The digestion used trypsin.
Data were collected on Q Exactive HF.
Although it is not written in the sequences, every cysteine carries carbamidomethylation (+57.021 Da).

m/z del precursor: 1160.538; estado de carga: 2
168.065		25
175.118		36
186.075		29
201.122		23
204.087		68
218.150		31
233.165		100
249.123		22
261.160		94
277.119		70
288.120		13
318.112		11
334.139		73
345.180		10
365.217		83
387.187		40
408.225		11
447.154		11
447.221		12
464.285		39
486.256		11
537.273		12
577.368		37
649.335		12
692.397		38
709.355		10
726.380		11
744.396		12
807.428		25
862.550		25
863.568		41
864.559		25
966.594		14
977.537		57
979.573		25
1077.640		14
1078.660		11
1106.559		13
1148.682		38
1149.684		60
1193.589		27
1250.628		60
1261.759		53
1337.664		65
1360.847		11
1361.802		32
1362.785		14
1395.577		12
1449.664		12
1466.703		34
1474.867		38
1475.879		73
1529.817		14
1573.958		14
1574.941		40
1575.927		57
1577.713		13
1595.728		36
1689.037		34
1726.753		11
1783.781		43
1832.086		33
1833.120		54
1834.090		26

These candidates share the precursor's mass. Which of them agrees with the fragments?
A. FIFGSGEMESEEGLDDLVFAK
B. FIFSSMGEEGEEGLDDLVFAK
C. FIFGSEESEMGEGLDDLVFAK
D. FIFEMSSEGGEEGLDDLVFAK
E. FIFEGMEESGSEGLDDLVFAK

The answer is E.

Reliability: 0.99
Labelled peaks: y2-NH3 201.12, y2 218.15, a2 233.17, internal FE-CO 249.12, b2 261.16, internal FE 277.12, internal EGM 318.11, internal FEG 334.14, y3 365.22, internal SEGL 387.19, b3 408.23, internal EGME 447.15, internal IFEG 447.22, y4 464.29, b4 537.27, y5 577.37, y6 692.40, y7 807.43, y9 977.54, y10 1106.56, y11 1193.59, y12 1250.63, y13 1337.66, y14-NH3 1449.66, y14 1466.70, y15-H2O 1577.71, y15 1595.73, y16 1726.75, y17 1783.78